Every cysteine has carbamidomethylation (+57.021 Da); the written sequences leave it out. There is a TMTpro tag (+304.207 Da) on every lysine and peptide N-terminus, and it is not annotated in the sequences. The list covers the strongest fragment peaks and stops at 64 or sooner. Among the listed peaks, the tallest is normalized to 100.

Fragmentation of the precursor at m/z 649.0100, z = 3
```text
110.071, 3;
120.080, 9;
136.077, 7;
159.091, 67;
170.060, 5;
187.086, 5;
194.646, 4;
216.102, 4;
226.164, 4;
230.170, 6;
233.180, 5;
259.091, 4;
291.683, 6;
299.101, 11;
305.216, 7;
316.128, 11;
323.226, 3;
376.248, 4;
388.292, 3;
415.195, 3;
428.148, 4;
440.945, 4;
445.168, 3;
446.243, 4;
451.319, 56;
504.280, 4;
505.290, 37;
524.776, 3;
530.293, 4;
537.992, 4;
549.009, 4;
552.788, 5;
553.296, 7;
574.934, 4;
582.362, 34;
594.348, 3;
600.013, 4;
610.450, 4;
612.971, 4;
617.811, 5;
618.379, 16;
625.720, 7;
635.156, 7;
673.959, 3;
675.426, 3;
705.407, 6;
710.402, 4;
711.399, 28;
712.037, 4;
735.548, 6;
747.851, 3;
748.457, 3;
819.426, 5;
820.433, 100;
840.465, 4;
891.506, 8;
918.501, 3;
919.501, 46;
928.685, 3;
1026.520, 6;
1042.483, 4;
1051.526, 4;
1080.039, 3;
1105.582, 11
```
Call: AEISDVWEEMK, probability 99%
Modifications: only the fixed ones; Elemental formula: C74[13C]14H139N15[15N]4O27S; Mass error: -4.0 ppm; Intensity explained: 69%; Cleavages seen: 10 of 10; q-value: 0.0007; Protein: Spectrin beta chain, non-erythrocytic 1 (SPTBN1, Q01082); Observed mass: 1944.008 Da; Order not fixed by the main ion series: none
What each peak is: 820.433: b5, 159.091: imm(W), 451.319: y1, 919.501: b6, 505.290: b2, 582.362: y2, 711.399: y3, 618.379: b3, 316.128: int. WE, 1105.582: b7, 891.506: a6, 705.407: b4, 291.683: y2 2+, 1026.520: y5, 226.164: y1 2+, 259.091: int. EE, 376.248: b1, 415.195: int. VWE, 445.168: int. WEE

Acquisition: Sample species: Homo sapiens. Protease for the digest: trypsin. MS2 spectra: HCD, acquired on Orbitrap Astral.